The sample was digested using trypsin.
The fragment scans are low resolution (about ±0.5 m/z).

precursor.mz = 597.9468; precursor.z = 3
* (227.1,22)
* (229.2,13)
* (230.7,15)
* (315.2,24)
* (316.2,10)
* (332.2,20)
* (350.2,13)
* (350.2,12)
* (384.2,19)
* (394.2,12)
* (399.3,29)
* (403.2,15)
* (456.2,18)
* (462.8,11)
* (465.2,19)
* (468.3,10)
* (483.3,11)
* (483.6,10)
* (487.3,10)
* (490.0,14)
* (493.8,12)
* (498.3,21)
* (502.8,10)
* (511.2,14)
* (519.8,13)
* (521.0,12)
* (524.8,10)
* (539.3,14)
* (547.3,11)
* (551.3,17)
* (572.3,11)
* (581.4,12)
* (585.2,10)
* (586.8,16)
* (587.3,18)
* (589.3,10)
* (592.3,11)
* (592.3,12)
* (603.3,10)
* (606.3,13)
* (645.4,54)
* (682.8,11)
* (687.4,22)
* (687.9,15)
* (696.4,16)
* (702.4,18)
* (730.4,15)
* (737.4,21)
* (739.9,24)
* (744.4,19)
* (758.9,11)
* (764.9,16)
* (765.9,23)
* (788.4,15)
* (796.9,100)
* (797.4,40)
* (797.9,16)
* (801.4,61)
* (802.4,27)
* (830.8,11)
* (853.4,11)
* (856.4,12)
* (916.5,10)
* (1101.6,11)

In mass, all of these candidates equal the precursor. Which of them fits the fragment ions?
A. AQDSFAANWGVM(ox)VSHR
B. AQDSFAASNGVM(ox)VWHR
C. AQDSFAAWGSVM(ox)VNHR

Answer: A

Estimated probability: 99%
Peak annotations: 315.2: b3 | 384.2: b4-H2O | 399.3: y3 | 403.2: b8++ | 498.3: y4 | 524.8: b10++ | 551.3: y9++ | 586.8: y10++ | 603.3: b6-NH3 | 645.4: y5 | 744.4: y6 | 796.9: y14++ | 801.4: y7 | 802.4: y7 M+1 | 1101.6: y9